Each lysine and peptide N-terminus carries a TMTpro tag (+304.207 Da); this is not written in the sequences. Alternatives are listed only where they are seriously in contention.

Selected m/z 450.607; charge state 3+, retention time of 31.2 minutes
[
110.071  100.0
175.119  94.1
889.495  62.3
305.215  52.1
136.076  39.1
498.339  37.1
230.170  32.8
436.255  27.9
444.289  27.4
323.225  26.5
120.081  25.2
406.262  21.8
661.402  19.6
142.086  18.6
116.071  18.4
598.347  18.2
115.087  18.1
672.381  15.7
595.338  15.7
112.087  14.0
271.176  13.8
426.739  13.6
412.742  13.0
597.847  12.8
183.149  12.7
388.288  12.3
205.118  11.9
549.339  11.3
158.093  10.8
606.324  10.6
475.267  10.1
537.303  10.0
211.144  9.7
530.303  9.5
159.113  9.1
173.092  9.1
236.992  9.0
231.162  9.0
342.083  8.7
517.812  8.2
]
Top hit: RPMYPILR
P(correct): 99%
Alternatives: nothing close
Modified residues: only the fixed ones
Molecular formula: C56[13C]7H105N15[15N]2O13S
Share of listed intensity explained: 43%
Source protein: Ubiquitin conjugation factor E4 A (UBE4A, Q14139)
Residues: 746-753
Matched peaks:
- y1, 175.119
- y7, 889.495
- cleaved tag, 305.215
- Y immonium, 136.076
- y4, 498.339
- y5, 661.402
- b3-NH3, 672.381
- R-NH3 immonium, 112.087
- y2-NH3, 271.176
- b4^2+, 426.739
- y1-NH3, 158.093
- b5^2+, 475.267
- b1^2+, 231.162

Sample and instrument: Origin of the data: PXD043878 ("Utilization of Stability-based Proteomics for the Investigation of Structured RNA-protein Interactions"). The sample material stems from Homo sapiens. Sample conditions: strain: LNCaP; material: nuclear lysate. The peptides come from proteins digested with trypsin. The spectra come from Orbitrap Exploris 480, and fragmentation was by HCD.